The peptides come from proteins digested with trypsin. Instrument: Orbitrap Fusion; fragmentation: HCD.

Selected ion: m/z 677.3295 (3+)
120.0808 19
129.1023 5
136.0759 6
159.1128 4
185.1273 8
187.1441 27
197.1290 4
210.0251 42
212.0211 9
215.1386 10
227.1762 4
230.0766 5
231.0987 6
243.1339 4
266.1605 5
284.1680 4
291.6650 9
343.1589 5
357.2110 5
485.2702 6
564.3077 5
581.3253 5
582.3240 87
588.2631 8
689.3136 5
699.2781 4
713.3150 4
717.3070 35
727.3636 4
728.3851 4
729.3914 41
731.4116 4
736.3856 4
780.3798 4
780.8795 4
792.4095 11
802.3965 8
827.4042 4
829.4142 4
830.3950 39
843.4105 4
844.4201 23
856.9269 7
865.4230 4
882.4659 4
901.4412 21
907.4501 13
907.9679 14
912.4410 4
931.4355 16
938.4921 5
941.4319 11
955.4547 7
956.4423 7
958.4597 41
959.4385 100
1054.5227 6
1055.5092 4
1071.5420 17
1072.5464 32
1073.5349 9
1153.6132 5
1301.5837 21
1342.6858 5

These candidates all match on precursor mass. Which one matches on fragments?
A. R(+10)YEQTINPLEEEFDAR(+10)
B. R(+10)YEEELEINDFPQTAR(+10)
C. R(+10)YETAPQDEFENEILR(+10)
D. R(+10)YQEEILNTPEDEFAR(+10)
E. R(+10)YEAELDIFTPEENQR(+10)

B fits best. Matched b and y ions: 2 for A, 14 for B, 1 for C, 2 for D and 2 for E.

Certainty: confident, 99%
Labelled peaks: 120.0808 = imm. F | 136.0759 = imm. Y | 185.1273 = y_1 | 215.1386 = internal-EL-28 | 230.0766 = internal-ND | 243.1339 = internal-EL | 291.6650 = y_5(2+) | 343.1589 = internal-IND | 357.2110 = y_3 | 485.2702 = y_4 | 564.3077 = y_5-18 | 582.3240 = y_5 | 588.2631 = b_4 | 689.3136 = a_5 | 717.3070 = b_5 | 729.3914 = y_6 | 802.3965 = a_6 | 830.3950 = b_6 | 844.4201 = y_7 | 931.4355 = a_7 | 941.4319 = b_7-18 | 958.4597 = y_8 | 959.4385 = b_7 | 1071.5420 = y_9 | 1301.5837 = b_10